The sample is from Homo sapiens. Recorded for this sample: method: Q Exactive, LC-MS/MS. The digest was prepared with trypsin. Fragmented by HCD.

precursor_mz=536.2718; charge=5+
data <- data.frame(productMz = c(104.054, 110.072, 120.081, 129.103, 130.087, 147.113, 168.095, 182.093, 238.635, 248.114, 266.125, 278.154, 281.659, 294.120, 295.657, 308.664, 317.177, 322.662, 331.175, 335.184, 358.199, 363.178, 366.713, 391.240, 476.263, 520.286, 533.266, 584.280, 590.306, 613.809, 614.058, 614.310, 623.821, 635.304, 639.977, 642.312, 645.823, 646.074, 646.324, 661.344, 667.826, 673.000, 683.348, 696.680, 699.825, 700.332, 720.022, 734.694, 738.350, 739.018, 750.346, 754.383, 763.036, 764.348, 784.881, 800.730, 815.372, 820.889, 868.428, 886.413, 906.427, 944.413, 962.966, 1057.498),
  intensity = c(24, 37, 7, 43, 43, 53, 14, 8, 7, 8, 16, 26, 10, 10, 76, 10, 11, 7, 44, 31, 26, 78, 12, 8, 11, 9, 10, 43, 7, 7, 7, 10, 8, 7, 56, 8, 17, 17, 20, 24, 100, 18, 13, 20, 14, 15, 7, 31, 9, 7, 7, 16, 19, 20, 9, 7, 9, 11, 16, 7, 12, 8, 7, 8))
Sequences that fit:
1. PGAHINAVGASRPDWRELDDELMK (very strong)
Precursor mass error: +5.5 ppm | Neutral mass: 2676.323 Da
Annotation: 104.054 -> Imm-M; 110.072 -> Imm-H; 129.103 -> y1-H2O; 130.087 -> y1-NH3; 147.113 -> y1; 182.093 -> b4++; 238.635 -> b5++; 266.125 -> int. GAH; 278.154 -> y2; 295.657 -> b6++; 322.662 -> b7-NH3++; 331.175 -> b7++; 335.184 -> a4; 363.178 -> b4; 391.240 -> y3; 476.263 -> b5; 520.286 -> y4; 590.306 -> b6; 635.304 -> y5; 639.977 -> y16+++; 661.344 -> b7; 667.826 -> y10++; 673.000 -> y17+++; 696.680 -> y18+++; 720.022 -> b20+++; 734.694 -> y19+++; 763.036 -> b21+++; 800.730 -> b22+++